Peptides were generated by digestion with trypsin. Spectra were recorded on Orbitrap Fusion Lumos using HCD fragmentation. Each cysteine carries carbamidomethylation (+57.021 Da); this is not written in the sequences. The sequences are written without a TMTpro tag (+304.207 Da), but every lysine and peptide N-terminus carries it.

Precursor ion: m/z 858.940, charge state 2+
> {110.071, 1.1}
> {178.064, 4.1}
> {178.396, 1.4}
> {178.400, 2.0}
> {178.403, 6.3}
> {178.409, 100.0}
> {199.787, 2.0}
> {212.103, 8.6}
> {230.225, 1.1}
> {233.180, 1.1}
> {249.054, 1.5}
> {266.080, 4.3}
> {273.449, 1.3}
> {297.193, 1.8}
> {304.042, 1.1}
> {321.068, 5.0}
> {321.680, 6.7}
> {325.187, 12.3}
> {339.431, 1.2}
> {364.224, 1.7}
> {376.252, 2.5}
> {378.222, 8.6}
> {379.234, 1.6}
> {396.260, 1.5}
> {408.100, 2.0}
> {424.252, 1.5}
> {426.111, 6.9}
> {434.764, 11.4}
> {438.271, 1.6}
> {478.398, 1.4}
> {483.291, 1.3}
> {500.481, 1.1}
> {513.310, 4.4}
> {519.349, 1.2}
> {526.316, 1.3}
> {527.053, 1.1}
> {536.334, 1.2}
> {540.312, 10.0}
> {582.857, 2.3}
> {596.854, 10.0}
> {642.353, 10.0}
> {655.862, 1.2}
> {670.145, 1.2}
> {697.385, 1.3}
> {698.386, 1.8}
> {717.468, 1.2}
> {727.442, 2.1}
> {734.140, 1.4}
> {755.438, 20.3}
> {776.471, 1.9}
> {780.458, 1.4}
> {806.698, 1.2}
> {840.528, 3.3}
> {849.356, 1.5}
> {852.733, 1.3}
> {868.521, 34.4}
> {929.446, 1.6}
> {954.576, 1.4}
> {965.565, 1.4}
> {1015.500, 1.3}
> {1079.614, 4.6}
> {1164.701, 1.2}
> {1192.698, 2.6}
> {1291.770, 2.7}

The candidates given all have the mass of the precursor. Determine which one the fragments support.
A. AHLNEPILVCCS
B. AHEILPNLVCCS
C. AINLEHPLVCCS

B

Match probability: 99%
Fragment matches: 266.080 [y2], 426.111 [y3], 849.356 [y7], 376.252 [b1], 513.310 [b2], 642.353 [b3], 755.438 [b4], 868.521 [b5], 965.565 [b6], 483.291 [b6²⁺], 1079.614 [b7], 540.312 [b7²⁺], 1192.698 [b8], 596.854 [b8²⁺], 1291.770 [b9], 408.100 [y3-H2O], 727.442 [a4], 840.528 [a5], 1164.701 [a8], 325.187 [int(LPN)], 424.252 [int(PNLV)], 438.271 [int(ILPN)], 110.071 [immonium H]